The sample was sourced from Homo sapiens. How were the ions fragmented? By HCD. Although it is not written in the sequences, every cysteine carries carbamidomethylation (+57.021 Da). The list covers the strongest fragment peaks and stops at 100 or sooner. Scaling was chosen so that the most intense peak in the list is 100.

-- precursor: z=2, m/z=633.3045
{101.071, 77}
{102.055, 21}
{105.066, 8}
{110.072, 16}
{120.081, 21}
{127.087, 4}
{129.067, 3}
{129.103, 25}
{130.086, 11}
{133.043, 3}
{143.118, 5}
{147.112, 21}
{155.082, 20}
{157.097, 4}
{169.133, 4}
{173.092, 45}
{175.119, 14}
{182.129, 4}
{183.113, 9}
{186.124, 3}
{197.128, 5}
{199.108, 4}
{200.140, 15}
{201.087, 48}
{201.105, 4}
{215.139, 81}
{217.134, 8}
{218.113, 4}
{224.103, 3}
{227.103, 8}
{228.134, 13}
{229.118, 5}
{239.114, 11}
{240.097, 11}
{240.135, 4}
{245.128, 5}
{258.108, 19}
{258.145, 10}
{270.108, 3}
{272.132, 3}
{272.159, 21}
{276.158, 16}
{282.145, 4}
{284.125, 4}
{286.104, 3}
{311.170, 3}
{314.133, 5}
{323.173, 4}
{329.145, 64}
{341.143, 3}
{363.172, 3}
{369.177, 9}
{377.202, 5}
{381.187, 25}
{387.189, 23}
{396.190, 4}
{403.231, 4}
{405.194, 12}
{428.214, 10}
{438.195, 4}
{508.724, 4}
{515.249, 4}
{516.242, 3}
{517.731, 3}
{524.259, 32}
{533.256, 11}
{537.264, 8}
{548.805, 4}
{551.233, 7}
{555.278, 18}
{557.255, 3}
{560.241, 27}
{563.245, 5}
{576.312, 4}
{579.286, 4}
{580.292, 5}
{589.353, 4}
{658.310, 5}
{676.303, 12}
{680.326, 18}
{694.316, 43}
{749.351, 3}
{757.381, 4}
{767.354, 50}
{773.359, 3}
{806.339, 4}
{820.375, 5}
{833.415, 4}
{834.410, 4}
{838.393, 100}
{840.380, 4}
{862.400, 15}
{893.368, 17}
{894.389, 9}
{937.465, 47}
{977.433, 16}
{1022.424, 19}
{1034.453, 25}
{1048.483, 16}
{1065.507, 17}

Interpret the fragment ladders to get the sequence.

Precursor at m/z 633.3045 and 2+, hence neutral mass 1264.594 Da.

Stepping through the y ions from the C-terminus, beginning from water plus a proton (19.018):
y1 147.112: +128.094 = K
y2 276.158: +129.046 = E
y3 405.194: +129.036 = E
y4 533.256: +128.062 = Q
y5 680.326: +147.070 = F
y6 767.354: +87.028 = S
y7 838.393: +71.039 = A
y8 937.465: +99.072 = V
y9 1065.507: +128.042 = Q
What is left from the last y ion to MH+: 200.09 = a gap that could be A + E

b ions in order from the N-terminus, measured from a proton (1.007):
b2 201.087: +200.080 = a gap that could be A + E
b3 329.145: +128.058 = Q
b4 428.214: +99.069 = V

Partial sequence: {200.080}QVASFQEEK.

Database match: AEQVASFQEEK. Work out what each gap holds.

- AE: calculated 200.080, observed 200.080
Peptide mass: 1264.594 Da (calculated).

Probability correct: 0.99
Interpreted peaks: Q immonium (101.071), E immonium (102.055), F immonium (120.081), y1-H2O (129.103), y1-NH3 (130.086), y1 (147.112), a2 (173.092), internal QV-CO (200.140), b2 (201.087), internal QV (228.134), internal EQ-H2O (240.097), internal EQ (258.108), y2-H2O (258.145), y2 (276.158), b3 (329.145), y3-H2O (387.189), y3 (405.194), b4 (428.214), y4-H2O (515.249), y9-H2O²⁺ (524.259), y4 (533.256), y5 (680.326), y6-H2O (749.351), y6 (767.354), y7-H2O (820.375), y7 (838.393), y8 (937.465), y9-NH3 (1048.483), y9 (1065.507)